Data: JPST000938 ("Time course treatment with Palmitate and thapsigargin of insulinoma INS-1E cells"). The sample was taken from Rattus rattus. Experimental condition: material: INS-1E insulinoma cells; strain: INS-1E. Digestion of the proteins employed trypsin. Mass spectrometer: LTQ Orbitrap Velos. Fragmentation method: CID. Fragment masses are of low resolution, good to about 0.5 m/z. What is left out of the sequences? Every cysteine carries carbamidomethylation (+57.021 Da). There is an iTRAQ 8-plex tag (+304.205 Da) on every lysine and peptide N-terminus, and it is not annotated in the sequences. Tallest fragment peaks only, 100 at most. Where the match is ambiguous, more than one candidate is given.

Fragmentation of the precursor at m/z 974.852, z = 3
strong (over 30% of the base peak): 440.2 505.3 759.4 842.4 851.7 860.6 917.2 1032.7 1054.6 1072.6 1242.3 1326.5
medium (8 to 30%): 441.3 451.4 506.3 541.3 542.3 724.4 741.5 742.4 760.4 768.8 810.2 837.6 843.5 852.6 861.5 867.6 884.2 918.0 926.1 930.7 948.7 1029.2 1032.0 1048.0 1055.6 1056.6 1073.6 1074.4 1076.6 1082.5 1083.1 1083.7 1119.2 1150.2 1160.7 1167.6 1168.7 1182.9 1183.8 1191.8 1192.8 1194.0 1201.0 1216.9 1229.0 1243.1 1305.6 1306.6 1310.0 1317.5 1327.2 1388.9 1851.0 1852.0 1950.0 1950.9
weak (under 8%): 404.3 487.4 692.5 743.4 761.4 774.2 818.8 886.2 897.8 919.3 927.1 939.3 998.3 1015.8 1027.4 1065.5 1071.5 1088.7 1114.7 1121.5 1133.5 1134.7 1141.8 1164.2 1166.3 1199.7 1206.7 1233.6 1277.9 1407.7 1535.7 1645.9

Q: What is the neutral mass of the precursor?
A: The calculation (m/z − 1.00728) × 3 returns 2921.534 Da.

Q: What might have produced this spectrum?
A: SIPPYNTEVTETTIVITW[Dioxidation]TPAPR
Estimated probability: 90%

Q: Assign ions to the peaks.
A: 440.2 [y4] | 541.3 [y5] | 759.4 [y6] | 1072.6 [y9] | 505.3 [b2] | 1206.7 [b8] | 1305.6 [b9] | 1535.7 [b11] | 768.8 [b11++] | 1851.0 [b14] | 926.1 [b14++] | 1950.0 [b15] | 1032.0 [b16++] | 1083.1 [b17++] | 1191.8 [b18++] | 1242.3 [b19++] | 1326.5 [b21++] | 842.4 [y7-H2O] | 1054.6 [y9-H2O] | 1167.6 [y10-H2O] | 1168.7 [y10-NH3] | 1388.9 [b10-H2O] | 917.2 [b14-H2O++] | 1182.9 [b18-H2O++] | 860.6 [y7 or b13-H2O++] | 441.3 [y4 13C] | 506.3 [b2 13C] | 542.3 [y5 13C] | 760.4 [y6 13C] | 843.5 [y7-H2O 13C] | 1306.6 [b9 13C] | 1852.0 [b14 13C] | 1950.9 [b15 13C]

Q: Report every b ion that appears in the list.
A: b2, b8, b9, b11, b14, b15, b16, b17, b18, b19 and b21.

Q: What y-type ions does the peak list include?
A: y4, y5, y6 and y9.

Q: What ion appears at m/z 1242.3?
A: m/z: 1242.3 | Ion: b19++ | Description: the first 19 residues (SIPPYNTEVTETTIVITWT), charge 2+